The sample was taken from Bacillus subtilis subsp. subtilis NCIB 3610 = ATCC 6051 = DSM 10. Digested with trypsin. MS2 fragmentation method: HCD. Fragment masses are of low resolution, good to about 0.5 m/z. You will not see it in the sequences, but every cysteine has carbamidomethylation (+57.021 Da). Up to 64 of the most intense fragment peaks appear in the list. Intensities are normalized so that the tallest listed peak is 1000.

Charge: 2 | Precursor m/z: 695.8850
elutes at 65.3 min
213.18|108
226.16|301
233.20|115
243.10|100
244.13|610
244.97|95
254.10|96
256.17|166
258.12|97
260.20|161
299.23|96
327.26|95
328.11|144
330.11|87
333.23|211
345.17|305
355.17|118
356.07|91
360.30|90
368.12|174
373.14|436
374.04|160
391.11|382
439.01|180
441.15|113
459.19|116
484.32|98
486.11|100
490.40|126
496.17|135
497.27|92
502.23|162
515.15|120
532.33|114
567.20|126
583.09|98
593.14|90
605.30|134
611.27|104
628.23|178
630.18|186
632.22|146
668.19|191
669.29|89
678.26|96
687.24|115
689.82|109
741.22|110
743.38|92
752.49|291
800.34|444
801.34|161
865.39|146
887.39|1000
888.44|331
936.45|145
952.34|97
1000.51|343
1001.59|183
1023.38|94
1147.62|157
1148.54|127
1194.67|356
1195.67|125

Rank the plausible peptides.
ENFLSGLQELLK (confidence 0.99)

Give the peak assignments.
- 260.20: y2
- 373.14: y3
- 502.23: y4
- 743.38: y6
- 800.34: y7
- 887.39: y8
- 1000.51: y9
- 1147.62: y10
- 244.13: b2
- 391.11: b3
- 243.10: y2-NH3
- 355.17: y3-H2O
- 486.11: b4-H2O
- 630.18: b6-H2O or y5
- 801.34: y7 isotope
- 888.44: y8 isotope
- 1001.59: y9 isotope
- 1148.54: y10 isotope